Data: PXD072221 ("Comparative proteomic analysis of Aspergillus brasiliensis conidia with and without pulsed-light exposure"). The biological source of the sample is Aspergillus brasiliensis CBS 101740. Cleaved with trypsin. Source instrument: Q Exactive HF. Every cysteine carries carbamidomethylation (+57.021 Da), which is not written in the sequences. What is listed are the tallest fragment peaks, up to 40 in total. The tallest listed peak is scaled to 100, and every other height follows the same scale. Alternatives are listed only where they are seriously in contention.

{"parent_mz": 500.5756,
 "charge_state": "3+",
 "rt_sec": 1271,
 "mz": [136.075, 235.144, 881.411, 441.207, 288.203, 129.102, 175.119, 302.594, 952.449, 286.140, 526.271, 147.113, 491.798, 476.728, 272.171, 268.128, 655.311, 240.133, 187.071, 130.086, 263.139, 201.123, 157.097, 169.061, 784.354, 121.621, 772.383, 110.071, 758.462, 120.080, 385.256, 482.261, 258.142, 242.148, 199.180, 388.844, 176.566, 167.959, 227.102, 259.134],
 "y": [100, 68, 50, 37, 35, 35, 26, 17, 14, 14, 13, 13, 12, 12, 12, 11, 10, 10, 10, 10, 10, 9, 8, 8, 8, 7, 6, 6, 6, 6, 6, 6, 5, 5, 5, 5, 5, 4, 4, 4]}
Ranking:
  YVEGVAPEEHVDR | 99%
Molecular formula: C65H98N18O23; Calculated mass: 1498.7052 Da; Mass error: -0.2 ppm; Source protein: Sphingolipid long chain base-responsive protein LSP1 (ASPBRDRAFT_25232, A0A1L9V0Y8); Location: 741-753; Organism: Aspergillus brasiliensis; Neutral mass: 1498.705 Da
Peak identities: {"y1": 175.119, "y4": 526.271, "y5": 655.311, "y6": 784.354, "y7": 881.411, "y7^2": 441.207, "y8": 952.449, "y8^2": 476.728, "b2": 263.139, "a2": 235.144, "internal-GV-28": 129.102, "internal-GV": 157.097, "internal-EG-18": 169.061, "internal-EG": 187.071, "internal-PE": 227.102, "internal-VEG-18": 268.128, "internal-VEG": 286.140, "immonium H": 110.071, "immonium Y": 136.075}